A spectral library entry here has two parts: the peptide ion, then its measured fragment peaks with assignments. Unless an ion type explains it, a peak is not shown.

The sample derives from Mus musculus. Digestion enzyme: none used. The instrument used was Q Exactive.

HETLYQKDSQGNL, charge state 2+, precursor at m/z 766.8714
101.0688[35] "Imm-Q";
102.0551[35] "Imm-E";
110.0712[96] "Imm-H";
136.0754[64] "Imm-Y";
228.1335[17] "y2-18";
239.1132[33] "a2";
249.0972[27] "b2-18";
267.1074[100] "b2";
368.1551[18] "b3";
481.2391[25] "b4";
644.3027[30] "b5";
744.3571[18] "y7-17";
761.3800[19] "y7";
772.3564[52] "b6";
889.4255[19] "y8";
1266.6210[23] "y11";
1384.6091[23] "b12-17";
1401.6189[49] "b12"
Confidence in the match: very strong, 99%

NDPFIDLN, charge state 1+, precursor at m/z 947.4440
120.0806[6] "Imm-F";
133.0604[3] "y1";
213.0863[3] "internal DP";
217.1332[20] "internal PF-28";
229.1172[7] "internal ID";
230.0763[6] "b2";
245.1275[51] "internal PF";
246.1442[9] "y2";
327.1292[22] "b3";
342.2015[5] "internal IDL";
343.1611[5] "y3-18";
358.2111[27] "internal PFI";
360.1546[11] "internal DPF";
376.1841[4] "internal FID";
446.2020[18] "a4";
456.1874[4] "b4-18";
457.1698[29] "b4-17";
473.2379[100] "internal DPFI";
474.1966[39] "b4";
474.2542[10] "y4";
559.2861[15] "a5";
570.2553[11] "b5-17";
586.3218[26] "internal PFIDL";
587.2799[59] "b5";
684.2992[10] "b6-18";
685.2776[10] "b6-17";
700.3654[8] "y6-18";
701.3483[16] "y6-17";
702.3079[35] "b6";
718.3767[63] "y6";
787.3942[6] "a7";
797.3781[5] "b7-18";
798.3620[9] "b7-17";
815.3906[50] "b7";
929.4332[4] "prec-18";
930.4205[3] "prec-17"
Confidence in the match: very strong, 99%